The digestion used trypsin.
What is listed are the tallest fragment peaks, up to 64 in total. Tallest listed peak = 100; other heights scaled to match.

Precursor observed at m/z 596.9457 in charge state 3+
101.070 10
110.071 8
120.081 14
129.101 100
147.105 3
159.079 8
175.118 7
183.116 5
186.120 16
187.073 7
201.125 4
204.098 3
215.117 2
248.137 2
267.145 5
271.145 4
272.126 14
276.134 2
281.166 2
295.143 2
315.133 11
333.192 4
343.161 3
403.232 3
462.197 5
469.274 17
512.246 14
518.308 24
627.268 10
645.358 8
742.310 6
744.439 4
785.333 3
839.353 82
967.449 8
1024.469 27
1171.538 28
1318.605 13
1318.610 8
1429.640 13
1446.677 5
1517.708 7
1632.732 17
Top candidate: GVDAQFFGKPDDYSSR, 0.99
Molecular formula: C79H113N21O27; Theoretical neutral mass: 1787.8115 Da; Precursor error: +2.1 ppm; Precursor neutral mass: 1787.815 Da; Order not fixed by the main ion series: G1-V2, P10-D11, Y13-S15
Assignments: 101.070 is immonium Q; 120.081 is immonium F; 129.101 is a2; 175.118 is y1; 187.073 is DA internal; 272.126 is b3; 276.134 is QF internal; 295.143 is FF internal; 333.192 is FGK internal; 343.161 is b4; 462.197 is DAQF internal; 512.246 is y4; 627.268 is y5; 839.353 is y7; 967.449 is y8; 1024.469 is y9; 1171.538 is y10; 1318.605 is y11; 1429.640 is y12-NH3; 1446.677 is y12; 1517.708 is y13; 1632.732 is y14